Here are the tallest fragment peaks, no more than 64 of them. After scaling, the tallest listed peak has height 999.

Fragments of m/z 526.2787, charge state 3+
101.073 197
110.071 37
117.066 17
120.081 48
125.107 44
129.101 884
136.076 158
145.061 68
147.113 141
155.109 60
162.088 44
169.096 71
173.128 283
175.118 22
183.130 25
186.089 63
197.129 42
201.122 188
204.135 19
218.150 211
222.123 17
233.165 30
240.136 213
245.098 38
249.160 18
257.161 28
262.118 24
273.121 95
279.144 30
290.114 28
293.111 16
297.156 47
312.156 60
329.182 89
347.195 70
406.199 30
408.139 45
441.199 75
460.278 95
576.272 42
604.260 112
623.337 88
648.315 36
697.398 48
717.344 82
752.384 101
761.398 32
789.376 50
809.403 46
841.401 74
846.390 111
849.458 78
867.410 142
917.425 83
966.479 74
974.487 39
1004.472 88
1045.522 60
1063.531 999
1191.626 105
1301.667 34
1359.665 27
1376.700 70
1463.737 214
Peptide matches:
  LSGQKPVDEYLEAK (almost certain, 99%)
PTMs: none
Molecular formula: C70H113N17O24
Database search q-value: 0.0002
Stretches of unproven order: G3-Q4
Ions assigned:
101.073 197 ?
110.071 37 ?
117.066 17 internal SG-CO
120.081 48 ?
125.107 44 ?
129.101 884 y1-H2O+
136.076 158 Imm-Y
145.061 68 internal SG
147.113 141 y1+
155.109 60 ?
162.088 44 ?
169.096 71 ?
173.128 283 a2+
175.118 22 ?
183.130 25 ?
186.089 63 internal GQ
197.129 42 internal PV
201.122 188 b2+
204.135 19 ?
218.150 211 y2+
222.123 17 ?
233.165 30 ?
240.136 213 b3-H2O+
245.098 38 ?
249.160 18 ?
257.161 28 internal QK
262.118 24 ?
273.121 95 internal SGQ
279.144 30 ?
290.114 28 ?
293.111 16 internal EY
297.156 47 ?
312.156 60 internal PVD
329.182 89 y3-H2O+
347.195 70 y3+
406.199 30 internal EYL
408.139 45 internal DEY
441.199 75 internal PVDE
460.278 95 y4+
576.272 42 ?
604.260 112 internal PVDEY
623.337 88 y5+
648.315 36 ?
697.398 48 ?
717.344 82 internal PVDEYL
752.384 101 y6+
761.398 32 ?
789.376 50 ?
809.403 46 ?
841.401 74 ?
846.390 111 ?
849.458 78 ?
867.410 142 y7+
917.425 83 ?
966.479 74 y8+
974.487 39 ?
1004.472 88 ?
1045.522 60 y9-H2O+
1063.531 999 y9+
1191.626 105 y10+
1301.667 34 y11-H2O+
1359.665 27 b12+
1376.700 70 y12+
1463.737 214 y13+

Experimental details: Protease used: trypsin.